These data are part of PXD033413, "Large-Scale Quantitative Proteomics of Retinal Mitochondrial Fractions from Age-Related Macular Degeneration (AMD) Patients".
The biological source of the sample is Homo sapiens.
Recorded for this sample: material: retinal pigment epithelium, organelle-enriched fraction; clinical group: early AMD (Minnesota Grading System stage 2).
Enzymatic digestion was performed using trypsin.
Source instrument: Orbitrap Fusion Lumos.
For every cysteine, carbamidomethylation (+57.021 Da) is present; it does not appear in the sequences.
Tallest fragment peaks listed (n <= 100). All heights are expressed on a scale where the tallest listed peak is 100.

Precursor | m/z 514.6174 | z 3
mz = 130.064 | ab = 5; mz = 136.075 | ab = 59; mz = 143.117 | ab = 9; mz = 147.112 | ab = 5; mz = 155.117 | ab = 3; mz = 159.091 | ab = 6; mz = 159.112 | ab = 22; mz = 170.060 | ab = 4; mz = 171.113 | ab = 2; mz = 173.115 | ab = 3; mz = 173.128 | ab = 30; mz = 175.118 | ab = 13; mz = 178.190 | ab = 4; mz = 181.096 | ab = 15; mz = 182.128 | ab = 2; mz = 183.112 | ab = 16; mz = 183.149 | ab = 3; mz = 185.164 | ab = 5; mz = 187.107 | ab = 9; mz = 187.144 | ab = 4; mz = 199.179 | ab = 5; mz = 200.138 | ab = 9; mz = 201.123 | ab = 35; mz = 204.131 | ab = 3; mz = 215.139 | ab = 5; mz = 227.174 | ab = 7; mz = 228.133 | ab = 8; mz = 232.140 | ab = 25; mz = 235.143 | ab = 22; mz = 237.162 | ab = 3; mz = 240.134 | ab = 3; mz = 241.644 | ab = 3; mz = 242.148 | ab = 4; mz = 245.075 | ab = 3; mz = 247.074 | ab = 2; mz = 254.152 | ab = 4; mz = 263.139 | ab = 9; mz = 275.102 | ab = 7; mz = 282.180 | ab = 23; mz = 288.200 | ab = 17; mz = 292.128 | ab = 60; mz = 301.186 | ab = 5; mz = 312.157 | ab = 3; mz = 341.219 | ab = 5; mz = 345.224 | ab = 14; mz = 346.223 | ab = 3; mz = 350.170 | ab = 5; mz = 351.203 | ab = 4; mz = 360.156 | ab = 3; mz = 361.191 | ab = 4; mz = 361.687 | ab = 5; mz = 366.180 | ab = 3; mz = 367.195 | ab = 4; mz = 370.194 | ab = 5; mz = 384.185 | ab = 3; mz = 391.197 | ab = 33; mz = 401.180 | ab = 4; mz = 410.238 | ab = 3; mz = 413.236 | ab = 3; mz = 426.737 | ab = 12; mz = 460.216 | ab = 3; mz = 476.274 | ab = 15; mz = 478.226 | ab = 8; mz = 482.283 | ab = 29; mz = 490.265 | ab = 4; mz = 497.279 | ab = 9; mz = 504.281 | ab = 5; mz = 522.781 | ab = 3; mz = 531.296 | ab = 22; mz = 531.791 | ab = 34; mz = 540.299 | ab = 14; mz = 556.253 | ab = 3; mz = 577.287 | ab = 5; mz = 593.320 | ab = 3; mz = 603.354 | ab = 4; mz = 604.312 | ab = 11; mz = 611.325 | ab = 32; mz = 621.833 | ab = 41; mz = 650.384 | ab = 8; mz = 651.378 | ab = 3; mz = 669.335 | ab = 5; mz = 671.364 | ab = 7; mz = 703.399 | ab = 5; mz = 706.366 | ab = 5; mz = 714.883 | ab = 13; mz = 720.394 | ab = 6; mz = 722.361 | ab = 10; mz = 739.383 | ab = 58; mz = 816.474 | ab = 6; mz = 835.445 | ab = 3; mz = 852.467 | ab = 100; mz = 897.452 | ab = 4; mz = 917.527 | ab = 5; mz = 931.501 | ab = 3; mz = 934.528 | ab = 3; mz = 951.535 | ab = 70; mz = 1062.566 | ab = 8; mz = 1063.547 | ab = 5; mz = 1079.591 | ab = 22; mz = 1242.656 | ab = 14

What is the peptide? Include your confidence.
ISVYQVLQEHLGR (0.99)

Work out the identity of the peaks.
175.118 [y1], 232.140 [y2], 345.224 [y3], 173.115 [y3 2+], 482.283 [y4], 241.644 [y4 2+], 611.325 [y5], 739.383 [y6], 370.194 [y6 2+], 852.467 [y7], 426.737 [y7 2+], 951.535 [y8], 476.274 [y8 2+], 1079.591 [y9], 540.299 [y9 2+], 1242.656 [y10], 621.833 [y10 2+], 671.364 [y11 2+], 714.883 [y12 2+], 201.123 [b2], 593.320 [y5-H2O], 722.361 [y6-NH3], 361.191 [y6-H2O 2+], 361.687 [y6-NH3 2+], 835.445 [y7-NH3], 1062.566 [y9-NH3], 531.296 [y9-H2O 2+], 531.791 [y9-NH3 2+], 706.366 [y12-NH3 2+], 183.112 [b2-H2O], 282.180 [b3-H2O], 173.128 [a2], 143.117 [internal LG-CO], 159.112 [internal SV-CO], 171.113 [internal LG], 187.107 [internal SV], 200.138 [internal QV-CO], 228.133 [internal QV], 235.143 [internal VY-CO], 242.148 [internal LQ], 263.139 [internal VY], 292.128 [internal YQ], 341.219 [internal QVL], 350.170 [internal SVY], 391.197 [internal VYQ], 478.226 [internal SVYQ], 490.265 [internal VYQV], 504.281 [internal YQVL], 136.075 [imm Y]